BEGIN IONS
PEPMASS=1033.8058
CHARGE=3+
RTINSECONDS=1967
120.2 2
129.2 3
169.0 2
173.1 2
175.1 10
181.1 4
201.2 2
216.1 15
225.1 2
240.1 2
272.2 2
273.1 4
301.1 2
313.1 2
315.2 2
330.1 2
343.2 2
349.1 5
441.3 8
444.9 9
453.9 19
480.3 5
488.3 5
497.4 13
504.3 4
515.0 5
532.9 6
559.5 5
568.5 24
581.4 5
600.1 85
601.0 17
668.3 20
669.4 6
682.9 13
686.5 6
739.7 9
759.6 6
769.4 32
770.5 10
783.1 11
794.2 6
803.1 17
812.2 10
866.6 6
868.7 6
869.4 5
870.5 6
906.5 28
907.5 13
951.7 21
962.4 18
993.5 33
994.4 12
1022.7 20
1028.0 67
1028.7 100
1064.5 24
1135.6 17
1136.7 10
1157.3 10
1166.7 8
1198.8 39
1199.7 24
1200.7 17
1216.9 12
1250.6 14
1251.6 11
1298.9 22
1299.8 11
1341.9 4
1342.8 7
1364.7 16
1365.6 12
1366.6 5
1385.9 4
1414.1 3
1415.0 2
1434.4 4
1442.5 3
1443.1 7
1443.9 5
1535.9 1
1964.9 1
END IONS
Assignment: SQGGSSPLSRENSTFSINDAASHTSTMSSR
Confidence in the match: high
Precursor error: -0.1 ppm
Bond coverage: 18 of 29
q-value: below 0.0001
Protein match: Signal-induced proliferation-associated 1-like protein 1 (Sipa1l1, Q8C0T5)
Position in protein: 1379-1408
Neutral mass: 3098.396 Da
Order taken from the database: S1-Q2, P7-F15
Ion assignments: 120.2 imm F, 175.1 y1, 216.1 b2, 273.1 b3, 313.1 b4-NH3, 330.1 b4, 349.1 y3, 453.9 y8(2+), 480.3 y4, 497.4 y9(2+), 504.3 b6, 532.9 y10(2+), 568.5 y11(2+), 581.4 y5, 668.3 y6, 669.4 y6 13C, 682.9 y13(2+), 739.7 y14(2+), 759.6 b15-H2O(2+), 769.4 y7, 770.5 y7 13C, 783.1 y15(2+), 803.1 b16-H2O(2+), 812.2 b16(2+), 868.7 b17(2+), 906.5 y8, 907.5 y8 13C, 962.4 y28(3+), 993.5 y9, 994.4 y9 13C, 1028.0 precursor-H2O(3+), 1064.5 y10, 1135.6 y11, 1136.7 y11 13C, 1157.3 b23-H2O(2+), 1216.9 b24(2+), 1250.6 y12, 1251.6 y12 13C, 1298.9 y24(2+), 1364.7 y13, 1365.6 y13 13C, 1385.9 y26(2+), 1414.1 y27(2+), 1535.9 b15, 1964.9 b19

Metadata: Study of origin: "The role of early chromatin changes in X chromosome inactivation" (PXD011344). The sample was prepared from Mus musculus. Recorded for this sample: strain: TX1072 female embryonic stem cell line or derived clone; material: embryonic stem cell nuclear extract; extract: anti-FLAG immunoprecipitation, on-bead digest. Digested with trypsin. The mass spectrometer used was Orbitrap Fusion, with HCD as the fragmentation method. Low-resolution MS/MS; allow 0.5 m/z on fragment masses.